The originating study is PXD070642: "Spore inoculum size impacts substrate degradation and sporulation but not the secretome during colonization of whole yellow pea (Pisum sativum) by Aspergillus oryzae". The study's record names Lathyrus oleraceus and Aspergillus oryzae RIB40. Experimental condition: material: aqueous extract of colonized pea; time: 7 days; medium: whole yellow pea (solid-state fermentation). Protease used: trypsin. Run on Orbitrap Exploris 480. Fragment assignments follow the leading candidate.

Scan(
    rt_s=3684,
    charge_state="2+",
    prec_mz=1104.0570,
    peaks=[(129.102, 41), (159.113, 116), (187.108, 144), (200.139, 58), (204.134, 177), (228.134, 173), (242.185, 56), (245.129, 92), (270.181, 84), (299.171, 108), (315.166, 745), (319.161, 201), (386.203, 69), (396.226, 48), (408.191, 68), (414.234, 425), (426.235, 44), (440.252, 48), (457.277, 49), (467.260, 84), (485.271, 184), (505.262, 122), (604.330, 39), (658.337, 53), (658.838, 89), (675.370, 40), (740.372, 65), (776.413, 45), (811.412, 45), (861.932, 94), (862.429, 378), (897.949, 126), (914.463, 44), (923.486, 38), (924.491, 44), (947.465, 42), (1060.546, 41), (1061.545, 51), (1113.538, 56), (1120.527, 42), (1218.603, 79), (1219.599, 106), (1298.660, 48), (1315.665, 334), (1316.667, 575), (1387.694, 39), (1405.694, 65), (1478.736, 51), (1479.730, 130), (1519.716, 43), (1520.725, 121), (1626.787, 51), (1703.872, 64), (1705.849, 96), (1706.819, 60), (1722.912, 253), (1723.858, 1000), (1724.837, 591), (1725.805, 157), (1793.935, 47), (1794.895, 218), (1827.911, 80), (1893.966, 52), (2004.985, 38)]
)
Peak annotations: 204.134 y2 +GK, 319.161 y3 +N[+0.9840], 505.262 y5 +SV, 604.330 y6 +V, 675.370 y7 +A, 776.413 y8 +T, 923.486 y9 +F, 1060.546 y10 +H, 1218.603 y12 +GT, 1315.665 y13 +P, 658.337 y13++, 1478.736 y14 +Y, 861.932 y16++ +PF, 187.108 b2 +SV, 315.166 b3 +Q, 414.234 b4 +V, 485.271 b5 +A, 129.102 y1-H2O, 396.226 b4-H2O, 467.260 b5-H2O, 159.113 a2, 457.277 a5, 299.171 QVA internal, 408.191 PFY internal, 924.491 y9 isotope, 1061.545 y10 isotope, 1219.599 y12 isotope
Proposed sequence: SVQVAPFYPGTHFTAVSVN[+0.9840]GK
Estimated confidence: confident
Modifications: deamidation on N19; Molecular formula: C102H151N25O30; Theoretical neutral mass: 2206.1059 Da; Mass error: -2.9 ppm; Source protein: SspA (sspA, C5H8J4); Precursor neutral mass: 2206.099 Da; Order not fixed by the main ion series: S1-V2, P6-F7, G10-T11, S17-V18, G20-K21